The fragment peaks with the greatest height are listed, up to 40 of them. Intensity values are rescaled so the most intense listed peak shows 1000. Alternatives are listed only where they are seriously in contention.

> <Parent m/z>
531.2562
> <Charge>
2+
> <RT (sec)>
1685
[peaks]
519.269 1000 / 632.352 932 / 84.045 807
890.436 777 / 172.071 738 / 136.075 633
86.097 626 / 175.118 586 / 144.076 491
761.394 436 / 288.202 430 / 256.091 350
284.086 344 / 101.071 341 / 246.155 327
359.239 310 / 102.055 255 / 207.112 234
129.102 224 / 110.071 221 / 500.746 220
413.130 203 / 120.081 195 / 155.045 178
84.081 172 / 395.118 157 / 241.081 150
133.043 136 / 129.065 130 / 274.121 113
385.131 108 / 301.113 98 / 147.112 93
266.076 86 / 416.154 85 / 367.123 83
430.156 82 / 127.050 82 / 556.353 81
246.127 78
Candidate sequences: {"[+43.0058]-QEELC[+57.0215]LAR": "65%", "another sequence or form": "35%"}
Measured neutral mass: 1060.498 Da
Fragment annotation: 84.045 [E-H2O immonium] | 86.097 [L/I immonium] | 101.071 [Q immonium] | 102.055 [E immonium] | 133.043 [C(cam) immonium] | 144.076 [a1] | 172.071 [b1] | 175.118 [y1] | 246.127 [internal LC[+57.0215]-CO] | 246.155 [y2] | 274.121 [internal LC[+57.0215]] | 284.086 [b2-NH3] | 301.113 [b2] | 359.239 [y3] | 413.130 [b3-NH3] | 430.156 [b3] | 519.269 [y4] | 632.352 [y5] | 761.394 [y6] | 890.436 [y7]

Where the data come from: Sample species: Homo sapiens. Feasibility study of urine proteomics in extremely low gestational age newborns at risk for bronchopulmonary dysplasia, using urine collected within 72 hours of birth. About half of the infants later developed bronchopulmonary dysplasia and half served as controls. Conditions of this sample: material: urine; time: within 72 hours of birth; extract: MStern Blotting tryptic digest. Digestion was done with trypsin. Measured on Q Exactive (HCD).